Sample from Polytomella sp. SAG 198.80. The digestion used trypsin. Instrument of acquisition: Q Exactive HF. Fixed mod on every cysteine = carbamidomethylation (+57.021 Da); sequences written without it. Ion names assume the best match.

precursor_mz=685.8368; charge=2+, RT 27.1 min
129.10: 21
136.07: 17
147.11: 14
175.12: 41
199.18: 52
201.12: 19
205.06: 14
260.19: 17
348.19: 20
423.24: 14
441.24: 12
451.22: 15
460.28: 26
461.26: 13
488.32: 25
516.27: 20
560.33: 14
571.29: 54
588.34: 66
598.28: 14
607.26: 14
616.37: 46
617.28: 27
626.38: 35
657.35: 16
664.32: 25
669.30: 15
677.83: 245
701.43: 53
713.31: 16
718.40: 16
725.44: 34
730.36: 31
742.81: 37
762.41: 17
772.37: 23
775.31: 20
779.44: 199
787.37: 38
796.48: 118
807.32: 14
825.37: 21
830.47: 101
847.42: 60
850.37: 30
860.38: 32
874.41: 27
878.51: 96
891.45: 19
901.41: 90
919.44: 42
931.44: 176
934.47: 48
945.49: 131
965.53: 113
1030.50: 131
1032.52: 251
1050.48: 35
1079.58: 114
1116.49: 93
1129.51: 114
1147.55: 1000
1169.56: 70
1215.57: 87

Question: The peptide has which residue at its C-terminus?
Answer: Arginine (R).

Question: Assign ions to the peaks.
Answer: Y immonium 136.07, y1 175.12, b2 205.06, y4 488.32, y5 616.37, y6-NH3 762.41, y6 779.44, y7 878.51, y8 965.53, y9 1079.58

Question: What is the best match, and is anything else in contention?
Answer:
1. M(+15.99)GSNSVYQSLLR	99%

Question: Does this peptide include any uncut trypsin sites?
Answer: No.

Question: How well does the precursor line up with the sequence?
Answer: The expected m/z is 685.8403, making the error -5.1 ppm.